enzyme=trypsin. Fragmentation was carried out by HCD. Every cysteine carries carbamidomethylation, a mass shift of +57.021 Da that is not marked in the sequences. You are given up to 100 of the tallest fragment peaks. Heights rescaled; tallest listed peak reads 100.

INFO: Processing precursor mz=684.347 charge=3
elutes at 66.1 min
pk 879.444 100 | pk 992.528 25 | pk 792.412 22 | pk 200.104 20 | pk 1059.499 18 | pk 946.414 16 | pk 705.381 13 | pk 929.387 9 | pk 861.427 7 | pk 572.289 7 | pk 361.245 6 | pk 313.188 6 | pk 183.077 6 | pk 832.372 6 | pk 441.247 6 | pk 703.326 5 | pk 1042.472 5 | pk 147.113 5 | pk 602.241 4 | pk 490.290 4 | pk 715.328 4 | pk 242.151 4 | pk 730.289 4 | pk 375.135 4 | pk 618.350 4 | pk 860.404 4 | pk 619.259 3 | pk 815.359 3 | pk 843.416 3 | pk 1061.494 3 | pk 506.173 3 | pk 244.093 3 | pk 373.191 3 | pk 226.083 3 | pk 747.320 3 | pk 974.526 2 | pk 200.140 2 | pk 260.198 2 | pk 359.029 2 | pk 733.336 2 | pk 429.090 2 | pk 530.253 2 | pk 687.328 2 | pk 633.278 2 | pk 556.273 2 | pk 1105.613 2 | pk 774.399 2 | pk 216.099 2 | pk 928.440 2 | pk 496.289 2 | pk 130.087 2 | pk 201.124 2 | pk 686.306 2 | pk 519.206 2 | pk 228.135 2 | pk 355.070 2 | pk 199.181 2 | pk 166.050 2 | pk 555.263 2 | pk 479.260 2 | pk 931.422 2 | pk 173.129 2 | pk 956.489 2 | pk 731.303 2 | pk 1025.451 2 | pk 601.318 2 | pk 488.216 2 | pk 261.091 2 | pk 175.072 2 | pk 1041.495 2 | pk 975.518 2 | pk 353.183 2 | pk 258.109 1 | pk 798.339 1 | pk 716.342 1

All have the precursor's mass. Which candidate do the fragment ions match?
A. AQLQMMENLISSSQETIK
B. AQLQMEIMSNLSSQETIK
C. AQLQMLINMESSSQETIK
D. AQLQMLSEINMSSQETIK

AQLQMMENLISSSQETIK (A).

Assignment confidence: 99%
Peak assignments:
y1-NH3 130.09
y1 147.11
internal-IS-CO 173.13
internal-SS 175.07
b2-NH3 183.08
b2 200.10
internal-NL-CO 200.14
internal-IS 201.12
internal-SQ 216.10
internal-EN-H2O 226.08
internal-NL 228.14
internal-QL 242.15
internal-EN 244.09
internal-QE 258.11
y2 260.20
internal-ME 261.09
b3 313.19
y3 361.25
internal-LQM 373.19
internal-MEN 375.14
b4 441.25
internal-MENL 488.22
y4 490.29
internal-MMEN 506.17
b5-NH3 555.26
b5 572.29
y5-NH3 601.32
y5 618.35
b6-NH3 686.31
b6 703.33
y6 705.38
y7-H2O 774.40
y7 792.41
b7 832.37
y8-H2O 861.43
y8 879.44
b8-NH3 929.39
b8 946.41
y9-H2O 974.53
y9 992.53
b9-H2O 1041.50
b9-NH3 1042.47
b9 1059.50
y10 1105.61